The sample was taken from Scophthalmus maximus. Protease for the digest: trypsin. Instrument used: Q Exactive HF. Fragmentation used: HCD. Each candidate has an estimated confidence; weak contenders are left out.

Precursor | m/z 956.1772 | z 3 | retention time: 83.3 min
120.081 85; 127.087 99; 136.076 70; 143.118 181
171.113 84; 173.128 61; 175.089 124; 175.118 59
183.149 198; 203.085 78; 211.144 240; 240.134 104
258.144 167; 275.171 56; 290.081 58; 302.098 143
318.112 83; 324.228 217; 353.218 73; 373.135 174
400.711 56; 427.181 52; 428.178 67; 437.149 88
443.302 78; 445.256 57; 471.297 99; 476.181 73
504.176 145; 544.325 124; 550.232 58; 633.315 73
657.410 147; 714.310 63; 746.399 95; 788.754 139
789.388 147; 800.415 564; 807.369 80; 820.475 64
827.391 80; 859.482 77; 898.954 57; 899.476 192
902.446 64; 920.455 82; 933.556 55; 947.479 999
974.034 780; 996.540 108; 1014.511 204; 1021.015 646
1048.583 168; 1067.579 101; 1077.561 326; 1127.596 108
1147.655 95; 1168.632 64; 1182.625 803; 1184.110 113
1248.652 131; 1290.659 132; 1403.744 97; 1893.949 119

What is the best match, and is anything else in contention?
GISIC(cam)EFLPPHLVIYLDVPAEEVQK [very strong]

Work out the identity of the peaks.
1182.625,b21(2+)
974.034,y17(2+)
800.415,y7
211.144,int LP
1014.511,y9
183.149,int LP-CO
899.476,y8
143.118,a2
258.144,b3
657.410,int PPHLVI
1290.659,y11
1248.652,y21(2+)
544.325,int PPHLV
1127.596,y10
240.134,b3-H2O
1403.744,y12
437.149,int C(cam)EF
120.081,imm F
171.113,b2
920.455,b8
807.369,b7
353.218,b4-H2O
136.076,imm Y
1168.632,y20(2+)
902.446,b8-H2O
550.232,int IC(cam)EF
290.081,int C(cam)E
445.256,int LPPH
400.711,y7(2+)
275.171,y2
427.181,int PAEE

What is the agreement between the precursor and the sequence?
The calculated m/z is 956.1735, so the error is +3.9 ppm.

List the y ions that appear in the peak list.
y2, y7, y8, y9, y10, y11, y12, y17, y20 and y21.

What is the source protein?
NADH dehydrogenase [ubiquinone] 1 alpha subcomplex subunit 10, mitochondrial (F2P81_021584, A0A6A4S1J9), residues 192 to 216; number of other genes with the same peptide: 1.

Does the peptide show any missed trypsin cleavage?
No missed cleavages.